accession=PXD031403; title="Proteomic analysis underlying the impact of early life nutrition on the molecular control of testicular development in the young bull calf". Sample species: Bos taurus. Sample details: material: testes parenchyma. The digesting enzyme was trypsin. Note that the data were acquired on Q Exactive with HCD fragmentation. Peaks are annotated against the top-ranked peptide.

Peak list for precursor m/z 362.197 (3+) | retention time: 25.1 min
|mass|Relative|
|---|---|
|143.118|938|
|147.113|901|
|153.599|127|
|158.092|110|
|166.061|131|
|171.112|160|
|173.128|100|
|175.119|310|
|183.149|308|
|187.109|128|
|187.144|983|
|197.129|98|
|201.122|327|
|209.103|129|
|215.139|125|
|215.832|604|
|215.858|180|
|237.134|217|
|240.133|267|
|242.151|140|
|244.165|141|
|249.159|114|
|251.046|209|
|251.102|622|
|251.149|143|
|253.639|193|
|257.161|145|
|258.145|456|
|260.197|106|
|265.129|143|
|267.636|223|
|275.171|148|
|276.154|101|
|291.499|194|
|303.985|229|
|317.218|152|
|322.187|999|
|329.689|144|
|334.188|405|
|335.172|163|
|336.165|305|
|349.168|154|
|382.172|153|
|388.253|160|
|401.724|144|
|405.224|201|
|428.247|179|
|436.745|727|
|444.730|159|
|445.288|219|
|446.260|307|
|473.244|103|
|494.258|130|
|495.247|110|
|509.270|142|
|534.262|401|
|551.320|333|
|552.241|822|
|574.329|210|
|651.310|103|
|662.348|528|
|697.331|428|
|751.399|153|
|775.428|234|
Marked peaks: 147.113 = y1 +K; 275.171 = y2 +Q; 388.253 = y3 +L; 551.320 = y4 +Y; 751.399 = y6 +AE; 444.730 = y7^2+ +H; 494.258 = y8^2+ +V; 197.129 = b2 +PV; 334.188 = b3 +H; 405.224 = b4 +A; 534.262 = b5 +E; 267.636 = b5^2+; 697.331 = b6 +Y; 349.168 = b6^2+; 257.161 = y2-18; 258.145 = y2-17; 662.348 = y5-18
Best hit: PVHAEYLQK, 0.99
Modifications: none
Formula: C50H77N13O14
Order taken from the database: none